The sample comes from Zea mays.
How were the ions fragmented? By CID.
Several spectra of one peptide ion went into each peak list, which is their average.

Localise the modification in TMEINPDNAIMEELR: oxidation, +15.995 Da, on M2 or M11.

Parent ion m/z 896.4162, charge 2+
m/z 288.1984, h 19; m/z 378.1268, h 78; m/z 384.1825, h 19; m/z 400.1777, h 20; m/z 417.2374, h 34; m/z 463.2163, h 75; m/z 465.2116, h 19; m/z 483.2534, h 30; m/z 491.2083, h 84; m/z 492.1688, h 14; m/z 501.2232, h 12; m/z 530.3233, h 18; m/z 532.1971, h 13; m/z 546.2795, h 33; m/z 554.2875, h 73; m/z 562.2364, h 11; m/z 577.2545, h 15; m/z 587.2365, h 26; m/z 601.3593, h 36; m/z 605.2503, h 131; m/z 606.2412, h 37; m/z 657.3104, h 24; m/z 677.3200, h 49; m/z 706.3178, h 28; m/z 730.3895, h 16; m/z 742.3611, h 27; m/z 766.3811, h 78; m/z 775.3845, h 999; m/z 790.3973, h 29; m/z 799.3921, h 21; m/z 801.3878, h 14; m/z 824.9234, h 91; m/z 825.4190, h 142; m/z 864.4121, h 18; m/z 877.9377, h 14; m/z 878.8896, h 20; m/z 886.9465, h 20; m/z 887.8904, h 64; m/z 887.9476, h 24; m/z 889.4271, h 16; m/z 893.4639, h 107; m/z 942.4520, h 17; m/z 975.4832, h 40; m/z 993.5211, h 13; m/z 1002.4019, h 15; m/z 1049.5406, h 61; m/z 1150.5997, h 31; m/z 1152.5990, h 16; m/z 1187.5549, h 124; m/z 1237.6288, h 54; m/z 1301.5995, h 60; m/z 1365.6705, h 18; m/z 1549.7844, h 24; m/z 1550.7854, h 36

The evidence from b4 at 491.2083, b5 at 605.2503 and y10 at 1187.5549 fits M2 and not M11. M2 bears the modification, and the peptide is TM(ox)EINPDNAIMEELR.

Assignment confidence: 99%
What each peak is: 288.1984 is y2, 417.2374 is y3, 546.2795 is y4, 677.3200 is y5, 790.3973 is y6, 975.4832 is y8, 1187.5549 is y10, 1301.5995 is y11, 378.1268 is b3, 491.2083 is b4, 605.2503 is b5, 1002.4019 is b9, 587.2365 is b5-H2O, 463.2163 is a4, 577.2545 is a5, 864.4121 is precursor-CH4SO++, 887.8904 is precursor-NH3++